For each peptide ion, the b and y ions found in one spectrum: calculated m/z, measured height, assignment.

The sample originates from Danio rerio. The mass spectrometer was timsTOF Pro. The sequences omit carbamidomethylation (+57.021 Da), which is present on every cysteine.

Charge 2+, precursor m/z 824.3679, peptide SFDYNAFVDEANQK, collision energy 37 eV
235.108 440 b2+
275.171 690 y2+
350.135 999 b3+
389.214 380 y3+
460.251 357 y4+
513.198 416 b4+
589.294 440 y5+
627.241 595 b5+
698.278 809 b6+
704.321 797 y6+
803.389 416 y7+
845.346 309 b7+
944.415 297 b8+
950.458 738 y8+
1021.495 440 y9+
1135.538 274 y10+
1259.521 250 b11+
1298.601 226 y11+

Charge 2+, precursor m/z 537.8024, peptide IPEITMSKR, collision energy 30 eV
211.144 21 b2+
303.214 42 y2+
340.187 365 b3+
390.246 162 y3+
453.271 45 b4+
521.286 330 y4+
554.318 37 b5+
622.334 989 y5+
685.359 31 b6+
735.418 999 y6+
772.391 5 b7+
864.461 887 y7+
900.486 12 b8+
961.514 442 y8+

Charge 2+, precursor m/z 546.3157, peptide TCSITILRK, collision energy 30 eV
262.086 260 b2+
303.214 144 y2+
349.118 171 b3+
416.298 253 y3+
462.202 127 b4+
529.382 204 y4+
563.249 33 b5+
630.430 999 y5+
676.333 40 b6+
743.514 239 y6+
789.417 39 b7+
830.546 682 y7+
945.519 65 b8+
990.576 21 y8+

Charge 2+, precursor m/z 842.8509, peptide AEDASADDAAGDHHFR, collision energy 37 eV
201.087 245 b2+
316.114 530 b3+
322.187 744 y2+
387.151 449 b4+
459.246 673 y3+
474.183 245 b5+
545.220 214 b6+
596.305 999 y4+
660.247 510 b7+
711.332 224 y5+
768.354 398 y6+
775.274 398 b8+
839.391 387 y7+
846.311 224 b9+
910.428 693 y8+
917.348 102 b10+
1025.455 357 y9+
1089.397 102 b12+
1140.482 255 y10+
1211.519 92 y11+
1226.456 387 b13+
1298.551 184 y12+
1363.515 194 b14+
1369.588 112 y13+

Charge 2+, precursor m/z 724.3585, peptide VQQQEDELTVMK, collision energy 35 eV
228.134 999 b2+
278.153 858 y2+
356.193 743 b3+
377.222 307 y3+
478.269 474 y4+
484.251 525 b4+
591.353 615 y5+
613.294 128 b5+
720.396 307 y6+
728.321 448 b6+
835.423 474 y7+
857.364 307 b7+
964.466 487 y8+
1092.524 692 y9+
1220.583 307 y10+

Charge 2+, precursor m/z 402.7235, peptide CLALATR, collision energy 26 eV
274.122 122 b2+
276.167 18 y2+
345.159 91 b3+
347.204 168 y3+
458.243 10 b4+
460.288 300 y4+
531.325 999 y5+
644.409 72 y6+

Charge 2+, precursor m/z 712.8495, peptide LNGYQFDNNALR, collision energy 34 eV
228.134 654 b2+
285.156 533 b3+
288.203 240 y2+
359.240 188 y3+
448.219 368 b4+
473.283 68 y4+
576.278 406 b5+
587.326 398 y5+
702.353 849 y6+
723.346 143 b6+
849.421 999 y7+
977.480 683 y8+
1066.459 203 b9+
1140.543 68 y9+
1197.565 413 y10+
1311.608 451 y11+

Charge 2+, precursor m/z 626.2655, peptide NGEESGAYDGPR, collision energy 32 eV
329.193 999 y3+
607.283 428 y5+
678.321 277 y6+
735.342 330 y7+
822.374 152 y8+
951.417 250 y9+
1080.459 178 y10+

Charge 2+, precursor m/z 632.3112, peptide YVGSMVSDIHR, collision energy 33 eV
263.139 426 b2+
312.178 661 y2+
320.160 705 b3+
407.193 132 b4+
425.262 309 y3+
538.233 691 b5+
540.289 632 y4+
627.321 661 y5+
724.333 573 b7+
726.389 999 y6+
857.430 309 y7+
944.462 720 y8+
1001.483 441 y9+
1089.503 147 b10+
1100.552 264 y10+

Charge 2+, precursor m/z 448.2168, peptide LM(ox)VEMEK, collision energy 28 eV
261.127 141 b2+
276.155 151 y2+
360.195 135 b3+
407.196 768 y3+
489.238 228 b4+
536.238 443 y4+
620.278 61 b5+
635.307 999 y5+
782.342 659 y6+

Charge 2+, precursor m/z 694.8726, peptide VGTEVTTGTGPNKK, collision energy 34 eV
258.145 216 b3+
275.208 999 y2+
387.187 844 b4+
389.251 453 y3+
486.256 288 b5+
486.303 237 y4+
543.325 340 y5+
587.304 494 b6+
644.373 381 y6+
701.394 752 y7+
745.373 258 b8+
802.442 690 y8+
846.420 258 b9+
903.442 463 b10+
903.489 93 y9+
1002.558 628 y10+
1131.600 93 y11+
1289.670 484 y13+